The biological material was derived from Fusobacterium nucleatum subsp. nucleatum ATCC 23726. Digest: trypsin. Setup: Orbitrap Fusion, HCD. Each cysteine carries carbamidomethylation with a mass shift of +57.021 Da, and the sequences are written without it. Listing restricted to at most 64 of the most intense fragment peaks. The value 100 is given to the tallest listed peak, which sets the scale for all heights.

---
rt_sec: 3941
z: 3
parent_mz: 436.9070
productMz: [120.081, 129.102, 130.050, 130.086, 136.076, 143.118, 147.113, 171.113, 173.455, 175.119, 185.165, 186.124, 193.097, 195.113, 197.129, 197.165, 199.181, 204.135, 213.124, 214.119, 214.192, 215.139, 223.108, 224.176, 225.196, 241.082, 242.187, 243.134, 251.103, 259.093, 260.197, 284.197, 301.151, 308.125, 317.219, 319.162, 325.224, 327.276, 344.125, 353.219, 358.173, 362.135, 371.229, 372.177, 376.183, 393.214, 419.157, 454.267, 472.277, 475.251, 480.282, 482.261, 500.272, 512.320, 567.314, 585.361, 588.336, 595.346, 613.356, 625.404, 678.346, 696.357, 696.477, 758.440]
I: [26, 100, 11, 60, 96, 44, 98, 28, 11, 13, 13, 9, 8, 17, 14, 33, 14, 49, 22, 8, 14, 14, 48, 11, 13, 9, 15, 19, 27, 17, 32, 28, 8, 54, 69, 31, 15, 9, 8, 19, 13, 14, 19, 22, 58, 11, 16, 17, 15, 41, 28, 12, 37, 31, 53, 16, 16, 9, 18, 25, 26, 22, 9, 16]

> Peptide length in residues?
The peptide has 11 residues.

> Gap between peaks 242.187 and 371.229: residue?
It works out to 129.042, which fits glutamate (E) (residue mass 129.043).

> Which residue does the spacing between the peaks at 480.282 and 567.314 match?
It works out to 87.032, which fits serine (S) (residue mass 87.032).

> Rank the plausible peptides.
KIEELESYGIK [99%]

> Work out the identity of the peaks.
147.113 (y1 +K), 260.197 (y2 +I), 317.219 (y3 +G), 480.282 (y4 +Y), 567.314 (y5 +S), 696.357 (y6 +E), 242.187 (b2 +KI), 371.229 (b3 +E), 500.272 (b4 +E), 613.356 (b5 +L), 129.102 (y1-H2O), 130.086 (y1-NH3), 678.346 (y6-H2O), 224.176 (b2-H2O), 353.219 (b3-H2O), 482.261 (b4-H2O), 595.346 (b5-H2O), 214.192 (a2), 472.277 (a4), 585.361 (a5), 308.125 (internal SYG), 372.177 (internal IEE), 136.076 (imm Y)